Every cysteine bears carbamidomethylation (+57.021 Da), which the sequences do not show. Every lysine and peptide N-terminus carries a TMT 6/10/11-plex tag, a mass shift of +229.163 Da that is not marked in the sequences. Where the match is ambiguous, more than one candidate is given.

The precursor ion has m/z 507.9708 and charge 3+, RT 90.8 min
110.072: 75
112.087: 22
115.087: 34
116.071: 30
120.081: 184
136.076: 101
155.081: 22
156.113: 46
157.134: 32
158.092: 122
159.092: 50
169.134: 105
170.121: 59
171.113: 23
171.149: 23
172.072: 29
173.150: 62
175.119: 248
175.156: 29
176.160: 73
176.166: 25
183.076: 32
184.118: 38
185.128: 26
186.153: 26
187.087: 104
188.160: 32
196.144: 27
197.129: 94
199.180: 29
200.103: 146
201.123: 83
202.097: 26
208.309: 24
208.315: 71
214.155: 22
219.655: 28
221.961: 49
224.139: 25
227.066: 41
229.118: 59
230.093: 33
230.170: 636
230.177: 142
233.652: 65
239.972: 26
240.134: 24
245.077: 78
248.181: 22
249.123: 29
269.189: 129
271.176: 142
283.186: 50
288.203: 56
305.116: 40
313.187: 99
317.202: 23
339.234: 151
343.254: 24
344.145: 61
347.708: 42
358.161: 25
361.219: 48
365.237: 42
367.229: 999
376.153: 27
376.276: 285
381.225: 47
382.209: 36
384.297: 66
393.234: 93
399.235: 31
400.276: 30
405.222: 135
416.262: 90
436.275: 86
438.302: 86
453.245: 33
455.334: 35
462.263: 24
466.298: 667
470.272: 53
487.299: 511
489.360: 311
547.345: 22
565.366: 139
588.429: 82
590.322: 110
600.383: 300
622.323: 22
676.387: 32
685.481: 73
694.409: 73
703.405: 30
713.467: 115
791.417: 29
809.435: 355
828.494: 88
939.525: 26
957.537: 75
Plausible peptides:
* HVVEDLIAQIR (confident)
Formula: C65[13C]4H117N18[15N]O19
Calculated mass: 1520.8878 Da
Precursor error: +1.8 ppm
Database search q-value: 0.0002
Protein: Neprilysin (MME, P08473)
Protein positions: 438-448
Taxon: Homo sapiens
Fragment assignments: 110.072 -> immonium H | 112.087 -> immonium R-17 | 157.134 -> IA-28 internal | 158.092 -> y1-17 | 175.119 -> y1 | 184.118 -> b1^2 | 185.128 -> IA internal | 200.103 -> AQ internal | 201.123 -> VE-28 internal | 227.066 -> ED-18 internal | 229.118 -> VE internal | 230.170 -> intact tag | 233.652 -> b2^2 | 245.077 -> ED internal | 271.176 -> y2-17 | 283.186 -> b3^2 | 288.203 -> y2 | 313.187 -> IAQ internal | 339.234 -> a1 | 344.145 -> VED internal | 347.708 -> b4^2 | 358.161 -> EDL internal | 367.229 -> b1 | 399.235 -> y3-17 | 405.222 -> b5^2 | 416.262 -> y3 | 438.302 -> a2 | 466.298 -> b2 | 470.272 -> y4-17 | 487.299 -> y4 | 565.366 -> b3 | 600.383 -> y5 | 694.409 -> b4 | 713.467 -> y6 | 791.417 -> b5-18 | 809.435 -> b5 | 828.494 -> y7 | 939.525 -> y8-18 | 957.537 -> y8

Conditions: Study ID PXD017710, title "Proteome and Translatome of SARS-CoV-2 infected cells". The sample under study is from Homo sapiens. Sample details: run type: fraction series; material: cells; fraction: 5. Proteins were proteolysed with trypsin. Instrument: Q Exactive HF (fragmentation by HCD).